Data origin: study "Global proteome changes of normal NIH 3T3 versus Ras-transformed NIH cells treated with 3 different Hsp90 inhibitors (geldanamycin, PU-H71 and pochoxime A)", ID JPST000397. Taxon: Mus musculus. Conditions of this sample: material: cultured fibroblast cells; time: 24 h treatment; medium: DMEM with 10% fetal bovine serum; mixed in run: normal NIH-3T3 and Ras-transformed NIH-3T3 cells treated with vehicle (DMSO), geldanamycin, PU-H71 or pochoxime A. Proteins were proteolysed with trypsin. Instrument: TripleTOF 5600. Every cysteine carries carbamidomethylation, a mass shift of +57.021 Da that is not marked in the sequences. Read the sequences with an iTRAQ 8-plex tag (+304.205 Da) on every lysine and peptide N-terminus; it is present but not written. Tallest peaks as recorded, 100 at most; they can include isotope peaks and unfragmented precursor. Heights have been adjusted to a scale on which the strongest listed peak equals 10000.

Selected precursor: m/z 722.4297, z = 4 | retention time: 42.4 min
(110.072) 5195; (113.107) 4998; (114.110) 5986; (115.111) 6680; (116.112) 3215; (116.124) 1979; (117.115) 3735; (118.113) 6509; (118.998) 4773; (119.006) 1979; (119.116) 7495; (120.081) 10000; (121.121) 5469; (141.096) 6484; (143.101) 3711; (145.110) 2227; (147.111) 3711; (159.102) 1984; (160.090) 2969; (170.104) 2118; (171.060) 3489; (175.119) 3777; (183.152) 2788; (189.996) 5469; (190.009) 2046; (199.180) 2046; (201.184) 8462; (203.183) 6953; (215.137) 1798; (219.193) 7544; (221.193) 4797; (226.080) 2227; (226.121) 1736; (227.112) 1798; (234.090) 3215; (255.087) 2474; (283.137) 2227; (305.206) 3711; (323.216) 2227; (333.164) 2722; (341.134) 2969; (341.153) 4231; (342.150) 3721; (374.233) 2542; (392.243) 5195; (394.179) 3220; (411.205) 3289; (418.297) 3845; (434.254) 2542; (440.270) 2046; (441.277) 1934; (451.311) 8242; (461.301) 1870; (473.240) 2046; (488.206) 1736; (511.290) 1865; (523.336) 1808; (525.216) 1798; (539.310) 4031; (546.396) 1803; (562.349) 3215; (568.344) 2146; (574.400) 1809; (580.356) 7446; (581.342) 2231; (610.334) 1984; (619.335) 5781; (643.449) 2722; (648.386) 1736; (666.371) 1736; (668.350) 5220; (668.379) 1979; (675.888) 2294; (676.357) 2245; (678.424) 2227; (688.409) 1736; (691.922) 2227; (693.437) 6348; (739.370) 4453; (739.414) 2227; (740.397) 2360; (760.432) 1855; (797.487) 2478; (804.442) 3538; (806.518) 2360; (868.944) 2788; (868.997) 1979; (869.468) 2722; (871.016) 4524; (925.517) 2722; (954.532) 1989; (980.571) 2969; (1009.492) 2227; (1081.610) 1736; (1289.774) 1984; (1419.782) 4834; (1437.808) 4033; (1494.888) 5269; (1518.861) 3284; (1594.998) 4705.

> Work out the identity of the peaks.
* 451.311 = y1 +K
* 580.356 = y2 +E
* 693.437 = y3 +L
* 806.518 = y4 +L
* 392.243 = b1 +S
* 539.310 = b2 +F
* 668.350 = b3 +E
* 1494.888 = b8
* 797.487 = b9(2+) +V
* 871.016 = b10(2+) +F
* 562.349 = y2-H2O
* 113.107 = reporter ion
* 114.110 = reporter ion
* 115.111 = reporter ion
* 116.112 = reporter ion
* 117.115 = reporter ion
* 118.113 = reporter ion
* 119.116 = reporter ion
* 121.121 = reporter ion

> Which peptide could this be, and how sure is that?
1. SFEAPIKLVFPQDLLEK (confident)